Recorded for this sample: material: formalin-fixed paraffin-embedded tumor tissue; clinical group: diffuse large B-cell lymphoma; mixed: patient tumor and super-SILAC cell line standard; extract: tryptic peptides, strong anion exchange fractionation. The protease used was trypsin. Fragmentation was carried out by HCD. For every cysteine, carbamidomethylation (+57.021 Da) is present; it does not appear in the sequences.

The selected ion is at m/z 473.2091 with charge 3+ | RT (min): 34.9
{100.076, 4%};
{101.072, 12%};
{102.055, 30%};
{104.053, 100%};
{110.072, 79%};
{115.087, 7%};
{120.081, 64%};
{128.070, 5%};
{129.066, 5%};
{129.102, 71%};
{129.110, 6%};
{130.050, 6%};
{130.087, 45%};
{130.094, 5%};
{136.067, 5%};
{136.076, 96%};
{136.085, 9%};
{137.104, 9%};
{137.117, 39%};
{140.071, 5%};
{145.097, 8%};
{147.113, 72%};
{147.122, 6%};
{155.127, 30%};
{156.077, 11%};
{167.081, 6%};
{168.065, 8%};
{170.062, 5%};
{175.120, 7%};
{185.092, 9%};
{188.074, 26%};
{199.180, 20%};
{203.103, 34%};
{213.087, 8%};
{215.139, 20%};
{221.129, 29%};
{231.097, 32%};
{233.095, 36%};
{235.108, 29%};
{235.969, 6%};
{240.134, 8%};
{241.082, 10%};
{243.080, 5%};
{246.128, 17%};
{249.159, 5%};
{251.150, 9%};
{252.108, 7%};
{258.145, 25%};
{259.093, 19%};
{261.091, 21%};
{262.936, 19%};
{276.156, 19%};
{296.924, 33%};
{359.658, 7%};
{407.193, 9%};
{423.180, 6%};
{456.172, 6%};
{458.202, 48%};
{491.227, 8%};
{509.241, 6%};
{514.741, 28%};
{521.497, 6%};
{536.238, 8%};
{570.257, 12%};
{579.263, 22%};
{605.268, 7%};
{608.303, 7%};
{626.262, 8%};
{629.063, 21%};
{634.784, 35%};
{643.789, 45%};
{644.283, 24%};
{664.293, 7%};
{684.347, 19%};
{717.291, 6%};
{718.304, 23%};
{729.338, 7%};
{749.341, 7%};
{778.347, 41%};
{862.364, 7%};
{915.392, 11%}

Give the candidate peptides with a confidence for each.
{"MEELHNQEMQ[Deamidated]K": 0.99}

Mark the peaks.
[(104.053, "Imm-M"), (110.072, "Imm-H"), (147.113, "y1"), (129.102, "y1-H2O"), (458.202, "y7++"), (643.789, "y10++"), (130.087, "y1-NH3"), (778.347, "y6"), (233.095, "a2"), (634.784, "y10-H2O++"), (102.055, "Imm-E"), (514.741, "y8++"), (258.145, "y2-H2O"), (579.263, "y9++"), (261.091, "b2"), (276.156, "y2"), (570.257, "y9-H2O++"), (101.072, "Imm-Q"), (915.392, "y7"), (407.193, "y3"), (536.238, "y4"), (664.293, "y5"), (243.080, "b2-H2O")]

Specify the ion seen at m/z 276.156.
m/z 276.156 is due to y2, that is, the last 2 residues (QK), charge 1+.